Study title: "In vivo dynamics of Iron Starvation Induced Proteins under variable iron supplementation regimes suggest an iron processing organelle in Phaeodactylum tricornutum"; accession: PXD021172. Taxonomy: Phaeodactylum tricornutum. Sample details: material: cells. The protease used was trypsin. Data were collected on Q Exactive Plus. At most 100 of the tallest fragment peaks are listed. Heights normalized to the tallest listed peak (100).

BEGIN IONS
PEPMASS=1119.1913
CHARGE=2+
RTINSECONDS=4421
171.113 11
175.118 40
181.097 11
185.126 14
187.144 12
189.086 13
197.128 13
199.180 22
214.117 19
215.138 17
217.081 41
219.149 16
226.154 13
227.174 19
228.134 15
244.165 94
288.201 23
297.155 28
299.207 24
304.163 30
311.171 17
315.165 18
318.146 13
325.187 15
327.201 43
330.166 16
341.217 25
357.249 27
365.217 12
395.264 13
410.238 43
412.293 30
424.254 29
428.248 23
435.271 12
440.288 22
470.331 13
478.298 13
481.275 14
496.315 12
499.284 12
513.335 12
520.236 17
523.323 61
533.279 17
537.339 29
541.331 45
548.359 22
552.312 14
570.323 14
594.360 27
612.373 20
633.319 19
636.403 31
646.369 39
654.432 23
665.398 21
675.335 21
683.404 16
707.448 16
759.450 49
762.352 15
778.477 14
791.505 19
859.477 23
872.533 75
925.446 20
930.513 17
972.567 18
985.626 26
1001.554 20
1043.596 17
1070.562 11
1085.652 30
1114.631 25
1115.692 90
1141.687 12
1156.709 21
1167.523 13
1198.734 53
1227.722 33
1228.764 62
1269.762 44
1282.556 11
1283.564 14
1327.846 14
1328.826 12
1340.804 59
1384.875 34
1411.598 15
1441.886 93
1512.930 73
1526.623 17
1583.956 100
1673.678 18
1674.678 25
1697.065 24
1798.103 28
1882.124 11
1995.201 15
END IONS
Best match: LLGGVTIAAGGVLPNIHAILLPK
Match confidence: 0.99
PTMs: none
Chemical formula: C105H181N27O26
Calculated monoisotopic mass: 2236.3671 Da
Precursor error: +0.4 ppm
Explained intensity: 45%
Protein: Histone H2A (PTTT1_LOCUS54845, A0A8J9X9J9)
Residues: 98-120
Residues the ladder does not order: I7-A8, P14-I16, A18-I19, P22-K23
Assigned peaks:
ion	m/z
b17	1583.956
y2	244.165
y14	1441.886
y10	1115.692
y15	1512.930
y11	1228.764
b6-H2O	523.323
b6	541.331
int(LGGV)	327.201
int(PNIHAI)	646.369
y13	1384.875
b7-H2O	636.403
a5	412.293
int(VLPN)	424.254
y18	1798.103
y3	357.249
b4	341.217
y17	1697.065
b5	440.288
a2	199.180
int(GGV)	214.117
y7	791.505
b2	227.174
int(GGVT)	315.165
int(PNIHA)	533.279
b8-H2O	707.448
int(LGG)	228.134
int(LPN)	325.187
y12	1327.846
b9-H2O	778.477
y4	470.331
y2-H2O	226.154
a6	513.335
int(IHAI)	435.271